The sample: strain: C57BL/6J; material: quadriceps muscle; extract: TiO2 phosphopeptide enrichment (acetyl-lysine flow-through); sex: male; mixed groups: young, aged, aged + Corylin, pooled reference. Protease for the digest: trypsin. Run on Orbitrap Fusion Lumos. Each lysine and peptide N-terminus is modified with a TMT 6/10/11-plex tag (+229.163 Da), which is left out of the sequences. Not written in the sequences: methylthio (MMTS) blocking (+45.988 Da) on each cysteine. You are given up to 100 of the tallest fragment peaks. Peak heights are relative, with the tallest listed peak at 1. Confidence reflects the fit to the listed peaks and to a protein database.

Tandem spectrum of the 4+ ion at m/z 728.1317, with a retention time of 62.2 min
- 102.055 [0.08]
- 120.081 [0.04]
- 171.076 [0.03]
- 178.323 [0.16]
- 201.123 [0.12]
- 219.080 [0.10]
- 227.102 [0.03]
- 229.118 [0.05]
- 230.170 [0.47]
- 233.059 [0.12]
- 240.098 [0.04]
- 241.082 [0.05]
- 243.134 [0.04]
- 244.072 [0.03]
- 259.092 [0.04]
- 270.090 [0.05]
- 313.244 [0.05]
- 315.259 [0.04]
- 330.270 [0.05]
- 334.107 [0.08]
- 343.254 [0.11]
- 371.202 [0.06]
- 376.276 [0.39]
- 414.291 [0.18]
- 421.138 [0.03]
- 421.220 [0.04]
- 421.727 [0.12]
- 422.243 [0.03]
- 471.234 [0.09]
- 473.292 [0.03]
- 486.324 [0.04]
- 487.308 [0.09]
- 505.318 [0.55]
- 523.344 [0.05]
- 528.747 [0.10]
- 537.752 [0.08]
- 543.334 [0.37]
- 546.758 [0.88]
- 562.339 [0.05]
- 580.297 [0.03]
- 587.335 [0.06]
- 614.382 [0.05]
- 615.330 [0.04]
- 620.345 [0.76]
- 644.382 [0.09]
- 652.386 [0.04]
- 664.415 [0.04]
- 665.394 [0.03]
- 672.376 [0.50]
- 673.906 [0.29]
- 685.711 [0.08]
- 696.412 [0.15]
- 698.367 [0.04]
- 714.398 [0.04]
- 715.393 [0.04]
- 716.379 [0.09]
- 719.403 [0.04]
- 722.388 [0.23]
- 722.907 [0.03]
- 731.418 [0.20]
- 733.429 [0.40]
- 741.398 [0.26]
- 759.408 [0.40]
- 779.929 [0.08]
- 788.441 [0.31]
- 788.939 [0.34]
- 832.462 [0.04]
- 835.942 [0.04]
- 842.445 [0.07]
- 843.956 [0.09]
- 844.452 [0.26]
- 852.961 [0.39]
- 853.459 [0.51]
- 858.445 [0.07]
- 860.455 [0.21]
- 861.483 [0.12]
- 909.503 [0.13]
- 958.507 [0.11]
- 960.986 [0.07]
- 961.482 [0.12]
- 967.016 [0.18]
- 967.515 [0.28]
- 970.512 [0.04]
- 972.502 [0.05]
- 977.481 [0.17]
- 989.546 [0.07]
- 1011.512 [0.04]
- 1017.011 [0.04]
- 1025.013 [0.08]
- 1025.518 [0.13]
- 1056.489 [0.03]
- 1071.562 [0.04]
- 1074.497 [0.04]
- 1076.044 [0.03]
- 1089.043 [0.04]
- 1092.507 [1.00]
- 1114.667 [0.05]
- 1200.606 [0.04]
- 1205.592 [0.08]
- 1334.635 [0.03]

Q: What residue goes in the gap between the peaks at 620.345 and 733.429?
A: The residue mass of leucine or isoleucine (L/I) is 113.084, which matches the gap of 113.084.

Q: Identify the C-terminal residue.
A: K, that is, lysine.

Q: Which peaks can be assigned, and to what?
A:
  376.276 y1
  505.318 y2
  620.345 y3
  733.429 y4
  861.483 y5
  989.546 y6
  673.906 y7^2
  731.418 y8^2
  788.441 y9^2
  852.961 y10^2
  1076.044 y14^2
  343.254 b1
  414.291 b2
  543.334 b3
  672.376 b4
  759.408 b5
  860.455 b6
  1205.592 b9
  1334.635 b10
  960.986 b13^2
  1025.013 b14^2
  1089.043 b15^2
  487.308 y2-18
  422.243 y5-18^2
  665.394 y7-17^2
  722.907 y8-17^2
  779.929 y9-17^2
  843.956 y10-18^2
  1017.011 y13-17^2
  741.398 b5-18
  842.445 b6-18
  315.259 a1
  644.382 a4
  832.462 a6
  970.512 prec^3
  201.123 int(VE-28)
  229.118 int(VE)
  241.082 int(Q(+0.98)E-18)
  259.092 int(Q(+0.98)E)
  473.292 int(DK)
  486.324 int(KQ)
  587.335 int(NDK)
  614.382 int(KQQ)
  715.393 int(NDKQ)
  716.379 int(ENDK)
  102.055 E immonium
  230.170 cleaved tag
  788.939 y9^2 isotope
  853.459 y10^2 isotope
  961.482 b13^2 isotope
  1025.518 b14^2 isotope

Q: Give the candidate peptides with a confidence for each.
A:
1. LAQ(+0.98)ESTMDVENDKQQLDEK, probability 0.99

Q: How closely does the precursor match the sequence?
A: m/z calculated: 728.1309. Resulting error: +1.1 ppm.

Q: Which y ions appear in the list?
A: y1, y2, y3, y4, y5, y6, y7, y8, y9, y10 and y14.

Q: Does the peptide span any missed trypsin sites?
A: Yes; the enzyme missed 1, after K13.